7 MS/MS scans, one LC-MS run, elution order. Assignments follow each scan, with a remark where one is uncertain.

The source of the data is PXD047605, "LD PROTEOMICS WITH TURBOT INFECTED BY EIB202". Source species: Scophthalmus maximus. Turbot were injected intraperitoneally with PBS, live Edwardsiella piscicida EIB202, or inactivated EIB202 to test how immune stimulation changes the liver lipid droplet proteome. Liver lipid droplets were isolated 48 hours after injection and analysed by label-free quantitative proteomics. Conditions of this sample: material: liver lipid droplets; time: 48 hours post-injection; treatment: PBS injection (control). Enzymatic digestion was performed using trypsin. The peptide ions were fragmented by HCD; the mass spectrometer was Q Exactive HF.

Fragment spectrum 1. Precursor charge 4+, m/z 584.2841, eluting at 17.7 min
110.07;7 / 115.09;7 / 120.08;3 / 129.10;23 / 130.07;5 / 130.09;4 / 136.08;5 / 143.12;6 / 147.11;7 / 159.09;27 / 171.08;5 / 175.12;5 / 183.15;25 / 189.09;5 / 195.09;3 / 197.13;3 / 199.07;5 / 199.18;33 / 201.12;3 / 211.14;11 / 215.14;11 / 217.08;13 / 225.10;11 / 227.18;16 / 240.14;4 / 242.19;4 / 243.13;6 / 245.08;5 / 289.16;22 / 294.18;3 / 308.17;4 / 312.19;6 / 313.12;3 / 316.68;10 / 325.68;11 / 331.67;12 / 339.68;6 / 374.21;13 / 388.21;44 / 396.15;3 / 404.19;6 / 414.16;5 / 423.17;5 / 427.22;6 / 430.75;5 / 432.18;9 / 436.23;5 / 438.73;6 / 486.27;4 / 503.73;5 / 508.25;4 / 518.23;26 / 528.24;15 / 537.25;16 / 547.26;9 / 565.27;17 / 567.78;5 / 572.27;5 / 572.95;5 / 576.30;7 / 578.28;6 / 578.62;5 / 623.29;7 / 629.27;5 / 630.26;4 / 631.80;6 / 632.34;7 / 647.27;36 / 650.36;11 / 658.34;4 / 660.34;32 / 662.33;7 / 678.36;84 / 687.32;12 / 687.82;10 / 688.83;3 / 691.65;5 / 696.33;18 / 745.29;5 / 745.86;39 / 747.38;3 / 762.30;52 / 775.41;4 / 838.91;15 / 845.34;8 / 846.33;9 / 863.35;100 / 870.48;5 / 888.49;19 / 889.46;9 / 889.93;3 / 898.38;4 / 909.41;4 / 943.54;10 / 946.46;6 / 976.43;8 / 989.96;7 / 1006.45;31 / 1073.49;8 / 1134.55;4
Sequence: LLESNTWVEQKPSEEEC(cam)KK
Estimated confidence: 0.90
PTMs: carbamidomethylation on C17; Error: -5.8 ppm; Observed mass: 2333.107 Da; Order taken from the database: N5-T6, S13-K18
Assignments: 745.86: y12^2; 199.18: a2; 1006.45: y8; 159.09: W immonium; 129.10: y1-H2O; 696.33: y11^2; 227.18: b2; 838.91: y13^2; 687.32: y11-H2O^2; 687.82: y11-NH3^2; 432.18: int ESNT; 547.26: y4-NH3; 623.29: y10-NH3^2; 989.96: y16^2; 147.11: y1; 631.80: y10^2; 946.46: y15^2; 567.78: y9^2; 503.73: y8^2; 658.34: b6; 909.41: y7; 1134.55: y9; 130.09: y1-NH3

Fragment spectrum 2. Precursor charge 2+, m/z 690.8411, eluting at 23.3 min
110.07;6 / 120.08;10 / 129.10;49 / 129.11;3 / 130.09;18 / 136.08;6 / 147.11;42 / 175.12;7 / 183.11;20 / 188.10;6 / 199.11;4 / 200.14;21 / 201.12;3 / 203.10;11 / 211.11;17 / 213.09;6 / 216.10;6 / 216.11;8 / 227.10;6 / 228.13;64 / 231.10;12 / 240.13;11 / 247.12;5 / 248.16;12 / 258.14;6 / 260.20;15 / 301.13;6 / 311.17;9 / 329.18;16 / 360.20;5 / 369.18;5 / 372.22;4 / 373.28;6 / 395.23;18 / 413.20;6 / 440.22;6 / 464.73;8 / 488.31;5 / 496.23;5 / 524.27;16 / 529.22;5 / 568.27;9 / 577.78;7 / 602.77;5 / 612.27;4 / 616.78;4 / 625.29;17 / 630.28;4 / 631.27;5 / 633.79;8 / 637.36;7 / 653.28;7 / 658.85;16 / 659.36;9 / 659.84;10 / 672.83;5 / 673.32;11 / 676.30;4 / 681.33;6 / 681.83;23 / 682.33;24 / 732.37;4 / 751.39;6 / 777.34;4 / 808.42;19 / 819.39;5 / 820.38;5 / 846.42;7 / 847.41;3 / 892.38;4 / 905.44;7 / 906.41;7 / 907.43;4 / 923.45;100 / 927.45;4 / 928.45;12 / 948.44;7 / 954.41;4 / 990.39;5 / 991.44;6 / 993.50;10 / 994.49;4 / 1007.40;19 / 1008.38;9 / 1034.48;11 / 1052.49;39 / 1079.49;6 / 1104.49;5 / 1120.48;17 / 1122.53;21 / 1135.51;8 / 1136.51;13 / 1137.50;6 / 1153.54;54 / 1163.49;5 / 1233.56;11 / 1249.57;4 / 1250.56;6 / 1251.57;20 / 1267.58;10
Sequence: KEEFNEDDILK as its M+1 isotope
Estimated confidence: 0.99
PTMs: none; Observed mass: 1379.668 Da (M+1 peak); Order taken from the database: E3-F4
Assignments: 129.10: y1-H2O; 147.11: y1; 682.33: prec-NH3^2 isotope; 681.83: prec-NH3^2; 1122.53: y9; 1251.57: y10; 1007.40: b8; 130.09: y1-NH3; 1120.48: b9; 260.20: y2; 240.13: b2-H2O; 1233.56: b10; 120.08: F immonium; 846.42: y7; 681.33: prec-H2O^2; 258.14: b2; 373.28: y3; 369.18: b3-H2O; 631.27: b5-NH3; 488.31: y4; 777.34: b6; 732.37: y6

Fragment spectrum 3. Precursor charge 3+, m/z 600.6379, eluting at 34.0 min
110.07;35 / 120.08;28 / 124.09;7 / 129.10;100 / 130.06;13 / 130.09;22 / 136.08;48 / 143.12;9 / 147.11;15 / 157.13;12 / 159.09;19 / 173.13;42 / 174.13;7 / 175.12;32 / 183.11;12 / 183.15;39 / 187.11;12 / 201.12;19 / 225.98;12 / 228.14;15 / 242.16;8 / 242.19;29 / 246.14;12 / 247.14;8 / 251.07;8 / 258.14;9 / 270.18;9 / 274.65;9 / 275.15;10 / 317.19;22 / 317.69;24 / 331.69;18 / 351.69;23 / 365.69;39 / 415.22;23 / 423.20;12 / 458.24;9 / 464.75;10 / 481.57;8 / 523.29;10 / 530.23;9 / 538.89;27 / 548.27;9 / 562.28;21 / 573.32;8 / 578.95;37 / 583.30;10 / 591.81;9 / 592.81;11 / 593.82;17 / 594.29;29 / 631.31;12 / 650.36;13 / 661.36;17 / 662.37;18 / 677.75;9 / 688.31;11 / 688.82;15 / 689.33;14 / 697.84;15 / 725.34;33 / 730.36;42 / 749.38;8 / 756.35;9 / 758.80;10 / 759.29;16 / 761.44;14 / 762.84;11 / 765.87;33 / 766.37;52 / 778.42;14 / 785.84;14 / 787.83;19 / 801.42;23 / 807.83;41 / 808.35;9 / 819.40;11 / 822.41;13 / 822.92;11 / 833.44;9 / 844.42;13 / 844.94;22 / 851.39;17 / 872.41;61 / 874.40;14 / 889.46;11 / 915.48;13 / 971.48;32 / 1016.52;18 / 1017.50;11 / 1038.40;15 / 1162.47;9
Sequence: (cam)-VLHGEHVVFYC(cam)LNR
Estimated confidence: 0.85
PTMs: carbamidomethylation on the N-terminus and carbamidomethylation on C11; Error: -1.0 ppm; Observed mass: 1798.892 Da; Order taken from the database: H3-H6, C11-N13
Assignments: 129.10: a1; 872.41: y6; 766.37: y12^2 isotope; 136.08: Y immonium; 730.36: b6; 365.69: b6^2; 110.07: H immonium; 725.34: y5; 765.87: y12^2; 971.48: y7; 175.12: y1; 242.19: a2; 120.08: F immonium; 415.22: b7^2; 562.28: y4; 688.82: y11-NH3^2; 822.41: y13^2; 423.20: int GEHV; 464.75: b8^2; 270.18: b2

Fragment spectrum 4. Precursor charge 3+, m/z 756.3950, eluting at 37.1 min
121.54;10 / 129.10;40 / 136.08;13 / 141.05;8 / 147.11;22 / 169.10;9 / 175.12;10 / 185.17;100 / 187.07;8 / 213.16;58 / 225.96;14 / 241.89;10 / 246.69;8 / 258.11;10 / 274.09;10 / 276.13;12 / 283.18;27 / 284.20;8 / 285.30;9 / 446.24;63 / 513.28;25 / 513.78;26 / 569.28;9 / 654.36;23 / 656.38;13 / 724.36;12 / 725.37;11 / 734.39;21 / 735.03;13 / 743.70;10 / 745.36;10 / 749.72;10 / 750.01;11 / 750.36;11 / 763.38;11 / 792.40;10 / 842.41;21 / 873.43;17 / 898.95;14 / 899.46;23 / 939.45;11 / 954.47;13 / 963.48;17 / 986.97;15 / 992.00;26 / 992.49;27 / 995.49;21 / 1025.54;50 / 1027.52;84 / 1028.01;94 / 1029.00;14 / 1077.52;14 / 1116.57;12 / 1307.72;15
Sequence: LVAGELTDC(cam)PGKPPNSAIPAMK as its M+1 isotope
Estimated confidence: 0.90
PTMs: carbamidomethylation on C9; Observed mass: 2266.163 Da (M+1 peak); Order taken from the database: L1-V2, T7-D8, P10-K12, P13-I18, P19-M21
Assignments: 185.17: a2; 1027.52: y20^2; 446.24: y4; 213.16: b2; 1025.54: y10; 129.10: y1-H2O; 283.18: int PGK; 992.00: y19^2; 513.78: y10^2 isotope; 513.28: y10^2; 654.36: y13^2; 147.11: y1; 734.39: y14^2; 842.41: y16^2; 963.48: y18^2; 1307.72: y13; 898.95: y17^2; 954.47: y18-H2O^2; 725.37: y14-H2O^2; 258.11: int AGE; 169.10: int PA; 284.20: b3

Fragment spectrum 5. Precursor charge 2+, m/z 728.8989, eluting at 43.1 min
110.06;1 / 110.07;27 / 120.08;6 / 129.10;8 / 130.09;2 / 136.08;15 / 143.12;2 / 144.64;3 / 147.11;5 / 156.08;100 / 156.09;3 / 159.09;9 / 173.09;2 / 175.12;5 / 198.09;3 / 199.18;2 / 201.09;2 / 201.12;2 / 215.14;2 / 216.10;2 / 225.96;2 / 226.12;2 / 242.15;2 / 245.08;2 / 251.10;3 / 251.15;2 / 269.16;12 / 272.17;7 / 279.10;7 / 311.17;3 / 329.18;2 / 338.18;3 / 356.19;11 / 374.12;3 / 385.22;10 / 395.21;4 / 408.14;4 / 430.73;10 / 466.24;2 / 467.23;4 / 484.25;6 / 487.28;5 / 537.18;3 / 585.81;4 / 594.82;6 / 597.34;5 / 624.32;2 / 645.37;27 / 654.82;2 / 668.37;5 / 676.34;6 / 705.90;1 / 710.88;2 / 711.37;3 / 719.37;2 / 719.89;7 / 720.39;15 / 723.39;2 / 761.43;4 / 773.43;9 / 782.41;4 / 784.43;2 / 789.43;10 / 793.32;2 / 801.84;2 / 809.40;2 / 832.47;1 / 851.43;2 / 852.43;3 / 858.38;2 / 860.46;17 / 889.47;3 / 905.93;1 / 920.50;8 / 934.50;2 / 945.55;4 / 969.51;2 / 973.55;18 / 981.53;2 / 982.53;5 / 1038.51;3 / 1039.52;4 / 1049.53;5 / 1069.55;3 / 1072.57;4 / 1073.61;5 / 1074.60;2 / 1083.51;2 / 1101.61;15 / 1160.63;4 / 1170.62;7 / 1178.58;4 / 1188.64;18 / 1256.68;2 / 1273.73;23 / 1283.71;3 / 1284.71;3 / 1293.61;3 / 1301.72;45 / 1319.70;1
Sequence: RLDYQIALQSLH
Estimated confidence: 0.99
PTMs: none; Error: -0.1 ppm; Observed mass: 1455.783 Da; Order taken from the database: R1-D3, Y4-Q5
Assignments: 156.08: y1; 1301.72: b11; 110.07: H immonium; 1273.73: a11; 973.55: b8; 1188.64: b10; 860.46: b7; 720.39: prec-NH3^2; 1101.61: b9; 136.08: Y immonium; 269.16: y2; 356.19: y3; 789.43: b6; 430.73: b7^2; 385.22: b3; 279.10: int DY; 719.89: prec-H2O^2; 1170.62: b10-H2O; 594.82: b10^2; 676.34: b5; 484.25: y4; 1073.61: a9; 668.37: y6; 597.34: y5; 487.28: b8^2; 1072.57: y9; 585.81: b10-H2O^2; 761.43: a6; 395.21: b6^2; 945.55: a8; 467.23: y4-NH3; 1284.71: b11-H2O isotope; 251.10: int DY-CO; 311.17: int LQS-H2O; 1283.71: b11-H2O; 198.09: int QS-H2O; 338.18: y3-H2O; 242.15: int QI; 251.15: y2-H2O; 466.24: y4-H2O; 329.18: int LQS; 201.12: int SL; 216.10: int QS; 832.47: a7

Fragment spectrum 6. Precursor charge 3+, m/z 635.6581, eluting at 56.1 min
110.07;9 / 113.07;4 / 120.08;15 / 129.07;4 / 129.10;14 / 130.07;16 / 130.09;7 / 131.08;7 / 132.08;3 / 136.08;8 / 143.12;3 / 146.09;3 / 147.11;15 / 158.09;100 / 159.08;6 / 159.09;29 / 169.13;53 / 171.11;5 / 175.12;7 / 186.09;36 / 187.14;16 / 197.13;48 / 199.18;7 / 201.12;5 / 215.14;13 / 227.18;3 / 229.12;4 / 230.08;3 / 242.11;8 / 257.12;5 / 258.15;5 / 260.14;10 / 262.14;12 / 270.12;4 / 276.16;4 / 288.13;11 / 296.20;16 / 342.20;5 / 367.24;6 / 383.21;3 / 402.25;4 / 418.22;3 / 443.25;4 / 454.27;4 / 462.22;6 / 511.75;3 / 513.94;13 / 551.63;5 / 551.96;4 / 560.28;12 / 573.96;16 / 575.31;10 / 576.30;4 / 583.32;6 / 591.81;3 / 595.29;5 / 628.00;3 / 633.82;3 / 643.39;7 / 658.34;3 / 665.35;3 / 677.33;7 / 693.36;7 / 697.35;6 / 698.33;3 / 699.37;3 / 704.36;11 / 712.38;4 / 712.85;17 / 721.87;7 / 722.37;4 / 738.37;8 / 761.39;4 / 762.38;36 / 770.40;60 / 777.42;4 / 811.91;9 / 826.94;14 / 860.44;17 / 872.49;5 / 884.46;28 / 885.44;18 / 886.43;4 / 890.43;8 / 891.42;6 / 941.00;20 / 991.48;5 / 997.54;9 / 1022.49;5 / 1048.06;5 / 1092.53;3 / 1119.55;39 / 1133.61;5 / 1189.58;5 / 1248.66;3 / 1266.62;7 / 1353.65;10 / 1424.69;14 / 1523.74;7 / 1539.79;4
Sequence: (cam)-GAPVVASFPHFYLAEDK
Estimated confidence: 0.65
Observed mass: 1903.952 Da
Assignments: 158.09: a2; 169.13: int PV-CO; 197.13: int PV; 1119.55: y9; 762.38: y13^2; 186.09: b2; 885.44: y7; 712.85: y12^2; 860.44: y15^2; 296.20: int PVV; 573.96: y15^3; 120.08: F immonium; 147.11: y1; 129.10: y1-H2O; 1424.69: y12; 560.28: y9^2; 262.14: y2; 1353.65: y11; 811.91: y14^2; 110.07: H immonium; 738.37: y6; 136.08: Y immonium; 130.09: y1-NH3; 677.33: y11^2; 1523.74: y13; 1266.62: y10; 131.08: int AS-CO; 462.22: y4; 367.24: int APVV; 159.08: int AS; 1022.49: y8; 258.15: int VAS; 171.11: int VA; 722.37: b13^2; 454.27: int PVVAS; 633.82: y10^2; 143.12: int VA-CO; 511.75: y8^2

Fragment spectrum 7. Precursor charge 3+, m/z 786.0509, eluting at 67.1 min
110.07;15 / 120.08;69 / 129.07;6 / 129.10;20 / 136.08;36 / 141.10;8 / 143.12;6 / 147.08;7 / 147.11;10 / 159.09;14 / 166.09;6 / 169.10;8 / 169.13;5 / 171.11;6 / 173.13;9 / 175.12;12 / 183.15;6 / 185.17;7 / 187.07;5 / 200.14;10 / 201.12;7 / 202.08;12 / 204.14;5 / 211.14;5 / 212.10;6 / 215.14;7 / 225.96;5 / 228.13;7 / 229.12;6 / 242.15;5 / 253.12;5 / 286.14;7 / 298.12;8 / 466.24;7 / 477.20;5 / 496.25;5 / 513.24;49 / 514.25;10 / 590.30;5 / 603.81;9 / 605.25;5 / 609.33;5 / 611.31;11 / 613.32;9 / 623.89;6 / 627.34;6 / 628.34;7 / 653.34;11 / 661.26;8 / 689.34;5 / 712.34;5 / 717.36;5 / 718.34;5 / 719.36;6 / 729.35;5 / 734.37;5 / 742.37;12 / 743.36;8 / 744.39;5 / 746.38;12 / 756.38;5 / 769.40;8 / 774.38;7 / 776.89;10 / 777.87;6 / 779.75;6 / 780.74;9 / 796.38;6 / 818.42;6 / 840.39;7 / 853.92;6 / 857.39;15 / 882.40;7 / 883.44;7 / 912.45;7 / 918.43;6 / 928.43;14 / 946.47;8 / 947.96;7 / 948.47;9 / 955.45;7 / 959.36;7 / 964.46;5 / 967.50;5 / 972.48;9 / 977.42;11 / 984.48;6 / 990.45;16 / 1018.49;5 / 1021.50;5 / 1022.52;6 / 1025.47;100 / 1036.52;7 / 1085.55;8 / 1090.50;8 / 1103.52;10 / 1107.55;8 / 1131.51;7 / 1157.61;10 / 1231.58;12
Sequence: EGVEVLM(ox)TDLQVPADEFAYGR as its M+1 isotope
Estimated confidence: 0.90
PTMs: oxidation on M7; Observed mass: 2355.131 Da (M+1 peak); Order taken from the database: E1-G2, E4-V5, T8-D9, A18-G20
Assignments: 1025.47: y9; 120.08: F immonium; 513.24: y9^2; 136.08: Y immonium; 990.45: b9; 857.39: y7; 928.43: y8; 742.37: y6; 175.12: y1; 1231.58: b11; 746.38: a7; 514.25: b5; 1103.52: b10; 200.14: int QV-CO; 613.32: y5; 141.10: int PA-CO; 169.10: int PA; 286.14: b3; 466.24: y4; 774.38: b7; 628.34: b6 isotope; 201.12: int VE-CO; 228.13: int QV; 912.45: y16-H2O^2; 229.12: int VE; 627.34: b6; 242.15: int LQ; 187.07: b2; 477.20: int LM(ox)TD; 496.25: b5-H2O; 609.33: b6-H2O